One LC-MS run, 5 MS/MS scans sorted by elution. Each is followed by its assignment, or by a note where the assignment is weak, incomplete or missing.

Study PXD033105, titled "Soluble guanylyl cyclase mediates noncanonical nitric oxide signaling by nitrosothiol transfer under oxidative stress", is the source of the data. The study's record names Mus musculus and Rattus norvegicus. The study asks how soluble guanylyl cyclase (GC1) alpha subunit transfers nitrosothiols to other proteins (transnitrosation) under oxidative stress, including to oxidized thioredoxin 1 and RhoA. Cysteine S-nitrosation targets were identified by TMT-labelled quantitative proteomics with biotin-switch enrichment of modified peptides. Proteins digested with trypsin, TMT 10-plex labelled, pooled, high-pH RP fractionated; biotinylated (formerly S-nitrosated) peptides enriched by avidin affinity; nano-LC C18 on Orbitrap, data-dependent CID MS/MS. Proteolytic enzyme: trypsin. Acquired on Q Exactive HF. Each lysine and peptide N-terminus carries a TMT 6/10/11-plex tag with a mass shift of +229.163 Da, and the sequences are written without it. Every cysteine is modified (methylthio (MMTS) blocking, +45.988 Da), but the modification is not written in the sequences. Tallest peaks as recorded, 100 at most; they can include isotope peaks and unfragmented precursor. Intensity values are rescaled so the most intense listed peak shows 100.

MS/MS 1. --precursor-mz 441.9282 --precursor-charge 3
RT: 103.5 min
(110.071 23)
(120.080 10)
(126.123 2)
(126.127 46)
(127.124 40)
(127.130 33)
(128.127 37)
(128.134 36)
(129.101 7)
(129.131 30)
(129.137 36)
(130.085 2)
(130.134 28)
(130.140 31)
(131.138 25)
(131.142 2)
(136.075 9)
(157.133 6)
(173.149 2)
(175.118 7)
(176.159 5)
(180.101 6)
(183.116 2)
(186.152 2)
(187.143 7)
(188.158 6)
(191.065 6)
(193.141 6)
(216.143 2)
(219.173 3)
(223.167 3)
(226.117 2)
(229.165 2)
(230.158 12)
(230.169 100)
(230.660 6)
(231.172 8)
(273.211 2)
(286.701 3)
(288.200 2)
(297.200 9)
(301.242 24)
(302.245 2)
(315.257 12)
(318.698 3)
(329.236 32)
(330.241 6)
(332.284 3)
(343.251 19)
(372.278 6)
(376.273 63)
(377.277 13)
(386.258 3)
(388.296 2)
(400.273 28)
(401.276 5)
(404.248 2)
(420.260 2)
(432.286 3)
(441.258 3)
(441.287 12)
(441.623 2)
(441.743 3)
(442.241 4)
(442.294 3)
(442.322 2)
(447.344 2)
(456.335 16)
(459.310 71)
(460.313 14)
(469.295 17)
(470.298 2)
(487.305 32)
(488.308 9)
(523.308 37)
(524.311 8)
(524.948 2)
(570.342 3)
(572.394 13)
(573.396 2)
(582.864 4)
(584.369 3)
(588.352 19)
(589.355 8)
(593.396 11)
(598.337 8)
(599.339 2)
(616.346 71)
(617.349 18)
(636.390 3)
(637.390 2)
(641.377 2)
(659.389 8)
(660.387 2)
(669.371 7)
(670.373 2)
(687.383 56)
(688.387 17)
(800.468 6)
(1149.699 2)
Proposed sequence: VASEALM(+15.99)K selected as M+1
Confidence: 0.99
Ions assigned:
  376.273 y1 +K
  523.308 y2 +M(+15.99)
  636.390 y3 +L
  318.698 y3++
  329.236 b1 +V
  400.273 b2 +A
  487.305 b3 +S
  616.346 b4 +E
  687.383 b5 +A
  800.468 b6 +L
  572.394 y3-CH4SO
  286.701 y3-CH4SO++
  469.295 b3-H2O
  598.337 b4-H2O
  669.371 b5-H2O
  301.242 a1
  372.278 a2
  459.310 a3
  588.352 a4
  659.389 a5
  420.260 precursor-CH4SO+++
  230.169 intact tag
  126.123 reporter
  126.127 reporter
  127.124 reporter
  127.130 reporter
  128.127 reporter
  128.134 reporter
  129.131 reporter
  129.137 reporter
  130.134 reporter
  130.140 reporter
  131.138 reporter
  131.142 reporter
  231.172 intact tag M+1
  302.245 a1 M+1
  330.241 b1 M+1
  377.277 y1 M+1
  401.276 b2 M+1
  460.313 a3 M+1
  470.298 b3-H2O M+1
  488.308 b3 M+1
  524.311 y2 M+1
  573.396 y3-CH4SO M+1
  589.355 a4 M+1
  599.339 b4-H2O M+1
  617.349 b4 M+1
  637.390 y3 M+1
  660.387 a5 M+1
  670.373 b5-H2O M+1
  688.387 b5 M+1

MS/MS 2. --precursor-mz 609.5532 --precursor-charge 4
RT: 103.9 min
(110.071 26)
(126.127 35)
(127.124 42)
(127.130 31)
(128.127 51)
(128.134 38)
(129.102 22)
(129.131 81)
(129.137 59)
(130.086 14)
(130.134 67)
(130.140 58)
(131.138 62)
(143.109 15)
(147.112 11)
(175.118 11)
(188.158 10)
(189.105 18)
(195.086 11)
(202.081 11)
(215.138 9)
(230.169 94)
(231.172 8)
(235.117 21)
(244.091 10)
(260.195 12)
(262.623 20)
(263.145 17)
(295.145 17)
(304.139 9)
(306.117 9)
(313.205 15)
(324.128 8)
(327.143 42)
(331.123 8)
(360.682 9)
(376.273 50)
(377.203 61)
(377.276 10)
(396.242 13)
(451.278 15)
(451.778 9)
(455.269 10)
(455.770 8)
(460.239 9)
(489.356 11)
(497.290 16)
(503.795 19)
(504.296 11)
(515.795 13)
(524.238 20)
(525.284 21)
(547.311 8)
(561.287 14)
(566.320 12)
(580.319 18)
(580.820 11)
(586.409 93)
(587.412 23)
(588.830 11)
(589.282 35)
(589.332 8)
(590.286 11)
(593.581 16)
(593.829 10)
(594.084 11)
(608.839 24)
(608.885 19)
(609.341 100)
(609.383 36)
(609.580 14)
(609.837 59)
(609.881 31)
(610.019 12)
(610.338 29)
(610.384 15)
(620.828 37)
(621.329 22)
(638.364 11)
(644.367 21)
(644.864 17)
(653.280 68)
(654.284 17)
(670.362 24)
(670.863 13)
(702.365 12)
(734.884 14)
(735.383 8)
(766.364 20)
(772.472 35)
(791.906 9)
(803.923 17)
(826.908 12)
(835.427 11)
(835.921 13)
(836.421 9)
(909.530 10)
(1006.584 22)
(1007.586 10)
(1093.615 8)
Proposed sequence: M(+31.99)MELSNEVM(+15.99)SPHGEPIK
Confidence: 0.50
Close rivals: MM(+31.99)ELSNEVM(+15.99)SPHGEPIK (0.40)
Too few site-determining ions to place the modification firmly.
Ions assigned (first sequence):
  376.273 y1 +K
  489.356 y2 +I
  586.409 y3 +P
  772.472 y5 +GE
  909.530 y6 +H
  455.269 y6++
  1006.584 y7 +P
  503.795 y7++
  1093.615 y8 +S
  547.311 y8++
  620.828 y9++ +M(+15.99)
  670.362 y10++ +V
  734.884 y11++ +E
  791.906 y12++ +N
  835.427 y13++ +S
  524.238 b2 +M(+31.99)M
  653.280 b3 +E
  766.364 b4 +L
  588.830 y9-CH4SO++
  638.364 y10-CH4SO++
  826.908 y13-NH3++
  306.117 int(HGE-H2O)
  324.128 int(HGE)
  331.123 int(SNE)
  110.071 immonium H
  230.169 intact tag
  126.127 reporter
  127.124 reporter
  127.130 reporter
  128.127 reporter
  128.134 reporter
  129.131 reporter
  129.137 reporter
  130.134 reporter
  130.140 reporter
  131.138 reporter
  231.172 intact tag M+1
  377.276 y1 M+1
  455.770 y6++ M+1
  504.296 y7++ M+1
  587.412 y3 M+1
  589.332 y9-CH4SO++ M+1
  621.329 y9++ M+1
  654.284 b3 M+1
  670.863 y10++ M+1
  735.383 y11++ M+1
  835.921 y13++ M+1
  836.421 y13++ M+2
  1007.586 y7 M+1

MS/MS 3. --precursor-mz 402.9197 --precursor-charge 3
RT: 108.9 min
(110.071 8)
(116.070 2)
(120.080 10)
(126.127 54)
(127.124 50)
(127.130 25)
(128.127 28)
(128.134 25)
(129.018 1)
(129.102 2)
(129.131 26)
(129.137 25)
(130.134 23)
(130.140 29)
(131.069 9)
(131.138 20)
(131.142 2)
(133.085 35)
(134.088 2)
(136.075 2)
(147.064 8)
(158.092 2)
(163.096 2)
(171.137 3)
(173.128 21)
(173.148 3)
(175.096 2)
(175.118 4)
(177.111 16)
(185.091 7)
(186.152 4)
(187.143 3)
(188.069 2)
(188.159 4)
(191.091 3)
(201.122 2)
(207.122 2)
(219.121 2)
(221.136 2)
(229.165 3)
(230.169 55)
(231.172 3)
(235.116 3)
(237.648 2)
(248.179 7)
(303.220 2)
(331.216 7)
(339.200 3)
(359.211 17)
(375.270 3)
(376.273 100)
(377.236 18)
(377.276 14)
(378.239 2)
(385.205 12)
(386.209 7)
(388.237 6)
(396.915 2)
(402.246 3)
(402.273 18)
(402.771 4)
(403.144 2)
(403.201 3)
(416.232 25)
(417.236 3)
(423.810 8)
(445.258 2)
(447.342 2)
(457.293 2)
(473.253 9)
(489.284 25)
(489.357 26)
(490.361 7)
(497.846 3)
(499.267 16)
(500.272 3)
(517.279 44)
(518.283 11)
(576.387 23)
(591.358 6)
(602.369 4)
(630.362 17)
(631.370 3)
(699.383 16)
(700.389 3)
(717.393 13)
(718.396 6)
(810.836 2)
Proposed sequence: EGTLSIK selected as M+1
Confidence: 0.99
Ions assigned:
  376.273 y1 +K
  489.357 y2 +I
  576.387 y3 +S
  359.211 b1 +E
  416.232 b2 +G
  517.279 b3 +T
  630.362 b4 +L
  717.393 b5 +S
  499.267 b3-H2O
  699.383 b5-H2O
  331.216 a1
  388.237 a2
  489.284 a3
  602.369 a4
  173.128 int(LS-CO)
  201.122 int(LS)
  230.169 intact tag
  126.127 reporter
  127.124 reporter
  127.130 reporter
  128.127 reporter
  128.134 reporter
  129.131 reporter
  129.137 reporter
  130.134 reporter
  130.140 reporter
  131.138 reporter
  131.142 reporter
  231.172 intact tag M+1
  377.276 y1 M+1
  417.236 b2 M+1
  490.361 y2 M+1
  500.272 b3-H2O M+1
  518.283 b3 M+1
  631.370 b4 M+1
  700.389 b5-H2O M+1
  718.396 b5 M+1

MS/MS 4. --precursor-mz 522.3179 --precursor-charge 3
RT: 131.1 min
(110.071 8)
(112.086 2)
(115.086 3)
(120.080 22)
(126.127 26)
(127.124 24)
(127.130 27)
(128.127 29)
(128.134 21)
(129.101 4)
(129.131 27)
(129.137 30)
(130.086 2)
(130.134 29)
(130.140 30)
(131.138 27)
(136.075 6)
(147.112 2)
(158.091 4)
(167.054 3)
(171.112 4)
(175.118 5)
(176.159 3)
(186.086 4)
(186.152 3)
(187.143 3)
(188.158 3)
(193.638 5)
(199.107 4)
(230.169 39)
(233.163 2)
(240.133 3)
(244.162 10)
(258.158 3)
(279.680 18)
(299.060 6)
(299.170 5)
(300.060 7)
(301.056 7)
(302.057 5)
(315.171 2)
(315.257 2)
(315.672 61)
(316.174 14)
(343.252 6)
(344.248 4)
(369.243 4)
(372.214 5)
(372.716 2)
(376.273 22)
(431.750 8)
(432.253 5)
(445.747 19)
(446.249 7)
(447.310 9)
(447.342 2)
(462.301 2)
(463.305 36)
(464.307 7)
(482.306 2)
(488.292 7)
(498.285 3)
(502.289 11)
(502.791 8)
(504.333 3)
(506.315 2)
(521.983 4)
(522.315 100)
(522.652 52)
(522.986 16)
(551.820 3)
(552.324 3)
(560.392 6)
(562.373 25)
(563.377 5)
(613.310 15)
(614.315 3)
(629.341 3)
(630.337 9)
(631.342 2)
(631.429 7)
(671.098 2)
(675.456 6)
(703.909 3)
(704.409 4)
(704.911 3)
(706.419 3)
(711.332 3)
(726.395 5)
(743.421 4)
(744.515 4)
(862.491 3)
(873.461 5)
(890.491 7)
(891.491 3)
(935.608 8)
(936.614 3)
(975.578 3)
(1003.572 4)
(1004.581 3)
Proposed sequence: REDLFIVSK
Confidence: 0.85
Close rivals: none of these (0.15)
Ions assigned:
  376.273 y1 +K
  463.305 y2 +S
  562.373 y3 +V
  675.456 y4 +I
  935.608 y6 +LF
  193.638 b1++ +R
  258.158 b2++ +E
  630.337 b3 +D
  315.672 b3++
  743.421 b4 +L
  372.214 b4++
  890.491 b5 +F
  445.747 b5++
  1003.572 b6 +I
  502.289 b6++
  551.820 b7++ +V
  498.285 b2-NH3
  613.310 b3-NH3
  726.395 b4-NH3
  873.461 b5-NH3
  862.491 a5
  975.578 a6
  522.315 precursor+++
  112.086 immonium R-NH3
  120.080 immonium F
  230.169 intact tag
  126.127 reporter
  127.124 reporter
  127.130 reporter
  128.127 reporter
  128.134 reporter
  129.131 reporter
  129.137 reporter
  130.134 reporter
  130.140 reporter
  131.138 reporter
  316.174 b3++ M+1
  372.716 b4++ M+1
  446.249 b5++ M+1
  464.307 y2 M+1
  502.791 b6++ M+1
  522.652 precursor+++ M+1
  522.986 precursor+++ M+2
  552.324 b7++ M+1
  563.377 y3 M+1
  614.315 b3-NH3 M+1
  631.342 b3 M+1
  891.491 b5 M+1
  936.614 y6 M+1
  1004.581 b6 M+1

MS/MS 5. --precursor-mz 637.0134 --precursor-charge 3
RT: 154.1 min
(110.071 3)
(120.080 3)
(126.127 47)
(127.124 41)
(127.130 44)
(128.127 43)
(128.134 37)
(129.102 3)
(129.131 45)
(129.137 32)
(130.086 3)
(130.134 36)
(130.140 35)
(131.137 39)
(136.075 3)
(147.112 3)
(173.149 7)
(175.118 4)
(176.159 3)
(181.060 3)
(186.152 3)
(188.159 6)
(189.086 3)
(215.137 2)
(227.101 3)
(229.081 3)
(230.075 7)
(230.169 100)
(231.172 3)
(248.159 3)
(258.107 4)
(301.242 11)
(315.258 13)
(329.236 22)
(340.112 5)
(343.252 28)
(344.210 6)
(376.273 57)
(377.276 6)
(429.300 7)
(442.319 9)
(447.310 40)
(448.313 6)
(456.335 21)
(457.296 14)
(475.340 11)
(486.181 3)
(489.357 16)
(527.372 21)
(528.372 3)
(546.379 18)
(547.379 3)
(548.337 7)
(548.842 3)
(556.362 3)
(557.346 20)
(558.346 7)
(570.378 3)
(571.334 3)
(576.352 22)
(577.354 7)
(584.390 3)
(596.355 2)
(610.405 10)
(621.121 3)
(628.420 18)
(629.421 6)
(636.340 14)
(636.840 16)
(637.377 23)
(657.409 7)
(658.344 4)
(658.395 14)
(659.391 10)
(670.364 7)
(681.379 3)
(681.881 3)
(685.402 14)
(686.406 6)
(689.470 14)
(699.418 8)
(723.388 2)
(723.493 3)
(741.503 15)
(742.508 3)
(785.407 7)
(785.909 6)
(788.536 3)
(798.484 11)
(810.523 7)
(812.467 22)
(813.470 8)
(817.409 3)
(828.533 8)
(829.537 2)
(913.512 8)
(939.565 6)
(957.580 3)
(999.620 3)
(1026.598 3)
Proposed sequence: ILATLSENN(+0.98)M(+15.99)EAK
Confidence: 0.50
Close rivals: ILATLSEN(+0.98)NM(+15.99)EAK (0.40)
Ions assigned (first sequence):
  376.273 y1 +K
  447.310 y2 +A
  576.352 y3 +E
  723.388 y4 +M(+15.99)
  343.252 b1 +I
  456.335 b2 +L
  527.372 b3 +A
  628.420 b4 +T
  741.503 b5 +L
  828.533 b6 +S
  957.580 b7 +E
  429.300 y2-H2O
  659.391 y4-CH4SO
  610.405 b4-H2O
  723.493 b5-H2O
  810.523 b6-H2O
  939.565 b7-H2O
  315.258 a1
  230.169 intact tag
  126.127 reporter
  127.124 reporter
  127.130 reporter
  128.127 reporter
  128.134 reporter
  129.131 reporter
  129.137 reporter
  130.134 reporter
  130.140 reporter
  131.137 reporter
  231.172 intact tag M+1
  377.276 y1 M+1
  448.313 y2 M+1
  528.372 b3 M+1
  577.354 y3 M+1
  629.421 b4 M+1
  742.508 b5 M+1
  829.537 b6 M+1